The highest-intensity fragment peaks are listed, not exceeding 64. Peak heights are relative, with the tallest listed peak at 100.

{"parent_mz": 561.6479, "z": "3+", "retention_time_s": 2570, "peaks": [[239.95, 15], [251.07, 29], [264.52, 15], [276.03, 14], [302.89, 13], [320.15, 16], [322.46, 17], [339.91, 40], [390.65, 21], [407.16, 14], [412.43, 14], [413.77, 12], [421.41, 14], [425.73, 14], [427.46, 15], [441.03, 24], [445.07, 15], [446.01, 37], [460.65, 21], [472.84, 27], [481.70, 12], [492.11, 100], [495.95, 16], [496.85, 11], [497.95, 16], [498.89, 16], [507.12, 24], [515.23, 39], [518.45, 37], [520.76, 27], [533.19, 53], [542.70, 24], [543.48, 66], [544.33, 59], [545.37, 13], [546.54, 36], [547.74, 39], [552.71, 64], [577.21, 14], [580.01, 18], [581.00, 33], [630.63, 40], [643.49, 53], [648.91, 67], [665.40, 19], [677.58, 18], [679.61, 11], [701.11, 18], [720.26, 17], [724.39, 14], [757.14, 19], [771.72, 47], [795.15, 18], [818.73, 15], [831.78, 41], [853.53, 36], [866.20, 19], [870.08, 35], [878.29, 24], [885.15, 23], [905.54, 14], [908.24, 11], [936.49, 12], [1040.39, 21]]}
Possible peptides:
1. TNLISPMIIGPIGNSR 0.90
PTMs: none | Cleavages seen: 2 of 15
Peaks accounted for: y5+ 546.54 | y6+ 643.49 | y6++ 322.46

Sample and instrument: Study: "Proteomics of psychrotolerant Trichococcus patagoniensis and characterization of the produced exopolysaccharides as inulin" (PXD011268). The sample was taken from Trichococcus patagoniensis. Conditions of this sample: strain: DSM 18806T; material: cells; treatment: growth at 30 °C; extract: French press lysate, in-gel tryptic digest; fraction: gel slice b. The proteins underwent trypsin digestion. Spectra from LTQ Orbitrap, fragmentation method CID. Fragment m/z values are accurate only to about 0.5.